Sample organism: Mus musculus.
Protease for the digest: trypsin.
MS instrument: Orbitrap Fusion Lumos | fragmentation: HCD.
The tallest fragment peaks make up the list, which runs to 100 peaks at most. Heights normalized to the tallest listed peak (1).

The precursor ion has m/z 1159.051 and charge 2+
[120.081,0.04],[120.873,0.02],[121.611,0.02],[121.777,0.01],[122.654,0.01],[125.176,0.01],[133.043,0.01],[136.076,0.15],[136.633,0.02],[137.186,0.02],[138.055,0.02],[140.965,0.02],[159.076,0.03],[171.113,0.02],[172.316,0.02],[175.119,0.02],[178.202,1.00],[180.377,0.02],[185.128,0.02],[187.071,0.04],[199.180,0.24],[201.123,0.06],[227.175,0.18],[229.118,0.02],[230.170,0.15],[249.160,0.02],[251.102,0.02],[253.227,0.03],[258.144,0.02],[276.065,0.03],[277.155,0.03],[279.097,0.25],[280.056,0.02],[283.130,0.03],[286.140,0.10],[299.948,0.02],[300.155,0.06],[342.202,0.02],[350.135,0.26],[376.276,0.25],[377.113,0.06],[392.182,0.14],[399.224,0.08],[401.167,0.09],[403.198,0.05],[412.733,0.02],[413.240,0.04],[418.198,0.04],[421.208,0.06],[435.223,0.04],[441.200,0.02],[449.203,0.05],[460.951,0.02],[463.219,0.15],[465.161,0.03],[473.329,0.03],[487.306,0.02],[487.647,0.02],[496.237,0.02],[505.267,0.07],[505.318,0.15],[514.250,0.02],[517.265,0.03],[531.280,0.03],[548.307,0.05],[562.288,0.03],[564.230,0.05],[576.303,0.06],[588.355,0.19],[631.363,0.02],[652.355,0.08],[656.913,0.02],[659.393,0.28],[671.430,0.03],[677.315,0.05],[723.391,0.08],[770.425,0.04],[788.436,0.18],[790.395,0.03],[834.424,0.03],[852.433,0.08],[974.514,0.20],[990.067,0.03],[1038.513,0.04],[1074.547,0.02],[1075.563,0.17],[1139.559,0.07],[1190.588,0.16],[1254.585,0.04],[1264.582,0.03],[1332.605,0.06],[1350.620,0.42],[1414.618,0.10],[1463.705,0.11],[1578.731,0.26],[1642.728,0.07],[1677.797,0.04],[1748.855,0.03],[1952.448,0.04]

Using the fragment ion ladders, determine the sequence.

Precursor (2+) at m/z 1159.051: neutral mass 2316.087 Da.

y ladder (C-terminus first), start = water + proton (19.018):
y1 376.276: +357.258 = K(+229.16)
y2 505.318: +129.042 = E
y3 652.355: +147.037 = M(+15.99)
y4 723.391: +71.036 = A
y5 852.433: +129.042 = E
y6 1038.513: +186.080 = W
y7 1139.559: +101.046 = T
y8 1254.585: +115.026 = D
y9 1414.618: +160.033 = C(+57.02)
y11 1642.728: +228.110 = a gap that could be D + L/I, or E + V, or M + P
The whole peptide (MH+) lies 674.37 above the last y ion, matching a gap, not read here

Start at 1.007 (a proton) and follow the b series from the N-terminus:
b2 227.175: +226.168 = perhaps L/I + L/I
b4 505.267: +278.092 = a gap that could be D + Y, or F + M, or M + M(+15.99)
b5 576.303: +71.036 = A
b7 790.395: +214.092 = a gap that could be D + V

Across the two ladders, b 576.303 to the complement of y 1642.728: 99.07 = V
Across the two ladders, b 790.395 to the complement of y 1642.728: 115.02 = D
Across the two ladders, b 790.395 to the complement of y 1414.618: 113.09 = L/I

What the steps support is [gap 226.168][gap 278.092]AVDLC(cam)DTWEAM(ox)EK(tmt); they leave the rest open. Any L could be I.

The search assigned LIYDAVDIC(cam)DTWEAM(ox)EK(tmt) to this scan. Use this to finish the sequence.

- LI: calculated 226.168, observed 226.168
- YD: calculated 278.090, observed 278.092
Its calculated mass is 2316.086 Da, and the precursor gives 2316.087.

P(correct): 99%
Ion assignments: 133.043: imm(C(cam)), 136.076: imm(Y), 199.180: a2, 227.175: b2, 230.170: tag ion, 286.140: int(DAV), 350.135: int(YDA), 376.276: y1, 377.113: int(C(cam)DT), 392.182: int(IYD), 399.224: int(AVDI), 401.167: int(DAVD), 449.203: int(YDAV), 463.219: int(IYDA), 487.306: y2-H2O, 505.267: b4, 505.318: y2, 548.307: a5, 576.303: b5, 588.355: y3-CH4SO, 652.355: y3, 659.393: y4-CH4SO, 723.391: y4, 788.436: y5-CH4SO, 790.395: b7, 834.424: y5-H2O, 852.433: y5, 974.514: y6-CH4SO, 1038.513: y6, 1075.563: y7-CH4SO, 1139.559: y7, 1190.588: y8-CH4SO, 1254.585: y8, 1350.620: y9-CH4SO, 1414.618: y9, 1463.705: y10-CH4SO, 1578.731: y11-CH4SO, 1642.728: y11, 1677.797: y12-CH4SO